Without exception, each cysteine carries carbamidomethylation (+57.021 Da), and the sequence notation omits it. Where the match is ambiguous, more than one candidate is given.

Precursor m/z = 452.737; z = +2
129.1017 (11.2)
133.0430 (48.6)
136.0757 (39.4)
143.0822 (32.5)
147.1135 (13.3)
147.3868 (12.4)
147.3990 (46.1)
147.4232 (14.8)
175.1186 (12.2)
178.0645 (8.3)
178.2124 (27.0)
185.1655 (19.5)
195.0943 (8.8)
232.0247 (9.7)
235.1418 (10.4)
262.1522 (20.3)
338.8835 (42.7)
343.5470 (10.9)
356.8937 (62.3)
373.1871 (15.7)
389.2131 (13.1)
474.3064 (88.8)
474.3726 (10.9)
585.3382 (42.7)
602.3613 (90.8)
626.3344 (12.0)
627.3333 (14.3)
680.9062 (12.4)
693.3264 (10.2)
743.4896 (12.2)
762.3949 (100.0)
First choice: AACQVLSR - 98%
Mods: only the fixed ones
Formula: C36H65N13O12S
Matched intensity: 52%
Backbone bonds with an ion: 5 of 7
Neutral mass: 903.459 Da
Order taken from the database: V5-L6
What each peak is: y1 at 175.1186; y2 at 262.1522; y4 at 474.3064; y5 at 602.3613; y6 at 762.3949; b2 at 143.0822; y5-17 at 585.3382; y6-17^2+ at 373.1871; C(cam) immonium at 133.0430

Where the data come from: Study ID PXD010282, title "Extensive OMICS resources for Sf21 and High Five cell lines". The study's record names Spodoptera frugiperda and Trichoplusia ni. The sample: strain: High Five; material: cells; extract: tryptic peptides, high pH reversed-phase prefractionated; method: MaxQuant Andromeda peak list, HCD FTMS. Peptides were generated by digestion with trypsin. Where isotope peaks gave a fragment's charge, it was converted to its singly charged m/z.